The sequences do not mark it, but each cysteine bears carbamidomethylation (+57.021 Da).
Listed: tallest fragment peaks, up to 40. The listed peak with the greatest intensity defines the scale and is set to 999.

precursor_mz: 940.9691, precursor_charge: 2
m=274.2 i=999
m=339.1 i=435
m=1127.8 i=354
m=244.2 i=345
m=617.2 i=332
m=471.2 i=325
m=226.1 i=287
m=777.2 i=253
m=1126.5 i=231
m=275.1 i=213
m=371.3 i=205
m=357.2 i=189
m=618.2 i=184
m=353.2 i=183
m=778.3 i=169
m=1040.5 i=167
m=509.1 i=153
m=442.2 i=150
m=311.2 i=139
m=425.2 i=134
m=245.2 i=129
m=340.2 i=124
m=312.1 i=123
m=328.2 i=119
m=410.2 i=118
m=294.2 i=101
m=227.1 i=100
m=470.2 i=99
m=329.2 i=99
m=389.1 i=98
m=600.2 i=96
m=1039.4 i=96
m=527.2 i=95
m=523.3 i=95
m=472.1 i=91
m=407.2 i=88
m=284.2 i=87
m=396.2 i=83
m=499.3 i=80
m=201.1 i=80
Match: GVSLLGIDSVYCPMDVR (confidence 99%)
Molecular formula: C81H133N21O26S2 | Calculated mass: 1879.9172 Da | Precursor error: +3.4 ppm | Explained intensity: 54% | Bonds covered: 10 of 16 | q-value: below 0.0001 | Source protein: Putative quinone oxidoreductase YhfP (yhfP, O07615) | Order not fixed by the main ion series: G1-S3, I7-D8, V10-Y11, P13-M14, V16-R17
Identified fragments:
m=274.2 i=999 y_2
m=339.1 i=435 b_4-H2O
m=1127.8 i=354 ?
m=244.2 i=345 b_3
m=617.2 i=332 y_5
m=471.2 i=325 ?
m=226.1 i=287 b_3-H2O
m=777.2 i=253 y_6
m=1126.5 i=231 y_9
m=275.1 i=213 ?
m=371.3 i=205 y_3-H2O
m=357.2 i=189 b_4
m=618.2 i=184 ?
m=353.2 i=183 ?
m=778.3 i=169 ?
m=1040.5 i=167 ?
m=509.1 i=153 ?
m=442.2 i=150 a_5
m=311.2 i=139 ?
m=425.2 i=134 ?
m=245.2 i=129 ?
m=340.2 i=124 ?
m=312.1 i=123 ?
m=328.2 i=119 ?
m=410.2 i=118 ?
m=294.2 i=101 ?
m=227.1 i=100 ?
m=470.2 i=99 b_5
m=329.2 i=99 ?
m=389.1 i=98 y_3
m=600.2 i=96 y_5-NH3
m=1039.4 i=96 y_8
m=527.2 i=95 b_6
m=523.3 i=95 ?
m=472.1 i=91 ?
m=407.2 i=88 ?
m=284.2 i=87 ?
m=396.2 i=83 ?
m=499.3 i=80 a_6
m=201.1 i=80 ?

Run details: This one is from Bacillus subtilis subsp. subtilis NCIB 3610 = ATCC 6051 = DSM 10. Cell pellets lysed in 6 M guanidine HCl with heating, methanol precipitation, reduction/alkylation (TCEP/CAA) in urea, overnight trypsin digestion, Strata-X desalting; peptides analysed by nanoLC-MS/MS on Orbitrap instruments. Enzyme used for proteolysis: trypsin. Ions fragmented via HCD. MS2 resolution: low (0.5 m/z tolerance).